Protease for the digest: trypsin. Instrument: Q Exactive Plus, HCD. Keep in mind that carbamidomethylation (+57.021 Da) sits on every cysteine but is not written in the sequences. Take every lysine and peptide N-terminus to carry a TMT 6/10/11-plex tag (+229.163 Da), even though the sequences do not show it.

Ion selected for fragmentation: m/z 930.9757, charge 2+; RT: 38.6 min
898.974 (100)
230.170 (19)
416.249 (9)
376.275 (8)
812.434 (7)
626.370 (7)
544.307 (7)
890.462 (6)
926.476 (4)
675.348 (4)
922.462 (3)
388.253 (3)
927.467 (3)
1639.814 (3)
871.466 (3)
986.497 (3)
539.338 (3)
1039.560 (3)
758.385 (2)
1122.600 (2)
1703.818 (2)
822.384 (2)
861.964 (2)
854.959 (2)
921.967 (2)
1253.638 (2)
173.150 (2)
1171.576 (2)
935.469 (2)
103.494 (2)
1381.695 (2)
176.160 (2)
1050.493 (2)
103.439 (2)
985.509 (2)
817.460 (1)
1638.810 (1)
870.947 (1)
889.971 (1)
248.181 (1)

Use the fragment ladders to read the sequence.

The precursor m/z of 930.9757 at charge 2+ translates to a neutral mass of 1859.937 Da.

y ions: C-terminus first, starting mass water plus a proton (19.018):
y1 376.275: +357.257 = K(+229.16)
y2 539.338: +163.063 = Y
y3 626.370: +87.032 = S
y 812.434: +186.064 = a gap that may be W, or A + D, or E + G (this step gives no order)
y 926.476: +114.042 = N
y 1039.560: +113.084 = L/I
Going from the last y ion to the whole peptide (MH+): 821.38 = residues left unassigned

Series: b; read from: N-terminus; start: a proton (1.007):
b1 416.249: +415.242 = W with the terminal +229.16
b2 544.307: +128.058 = Q
b3 675.348: +131.041 = M
b4 822.384: +147.036 = M(+15.99)
b5 935.469: +113.085 = L/I

So far the sequence reads WQMM(ox)LN<gap 186.064>SYK, with masses in place of the unread parts. I and L are not distinguished.

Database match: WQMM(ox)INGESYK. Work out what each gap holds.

186.064 = GE (calculated 186.064)
The whole peptide comes to 1859.932 Da, against 1859.937 measured.

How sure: firm, 98%
Peak identities:
cleaved tag	230.170
y_1	376.275
a_1	388.253
b_1	416.249
y_2	539.338
b_2	544.307
y_3	626.370
b_3	675.348
b_4-CH4SO	758.385
y_5	812.434
b_4	822.384
b_5-CH4SO	871.466
p-CH4SO 2+	898.974
p-H2O 2+	921.967
p-NH3 2+	922.462
y_6	926.476
b_5	935.469
b_6-CH4SO	985.509
y_7	1039.560
y_8-CH4SO	1122.600
b_8-CH4SO	1171.576
y_9-CH4SO	1253.638
y_10-CH4SO	1381.695